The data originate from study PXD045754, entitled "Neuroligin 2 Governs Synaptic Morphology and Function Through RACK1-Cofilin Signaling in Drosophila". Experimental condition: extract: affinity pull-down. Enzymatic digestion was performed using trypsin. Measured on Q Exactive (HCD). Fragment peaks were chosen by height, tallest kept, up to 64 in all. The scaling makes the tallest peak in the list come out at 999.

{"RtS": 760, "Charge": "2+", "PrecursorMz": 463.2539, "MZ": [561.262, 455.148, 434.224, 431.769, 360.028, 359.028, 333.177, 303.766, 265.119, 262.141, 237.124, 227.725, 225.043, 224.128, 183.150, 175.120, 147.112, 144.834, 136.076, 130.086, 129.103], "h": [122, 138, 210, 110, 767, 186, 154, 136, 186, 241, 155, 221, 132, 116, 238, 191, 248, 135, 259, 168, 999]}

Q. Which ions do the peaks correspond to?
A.
* 147.112 = y1 +K
* 262.141 = y2 +D
* 333.177 = y3 +A
* 434.224 = y4 +T
* 129.103 = y1-H2O
* 130.086 = y1-NH3
* 136.076 = imm Y

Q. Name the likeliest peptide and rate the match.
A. KVTYTADK
Assignment confidence: confident, 99%

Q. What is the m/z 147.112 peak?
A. m/z 147.112, ion y1, the last residue (K), charge 1+.

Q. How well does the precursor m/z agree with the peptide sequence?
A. The m/z calculates to 463.2531, so the error is +1.7 ppm.

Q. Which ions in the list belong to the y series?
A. y1, y2, y3 and y4.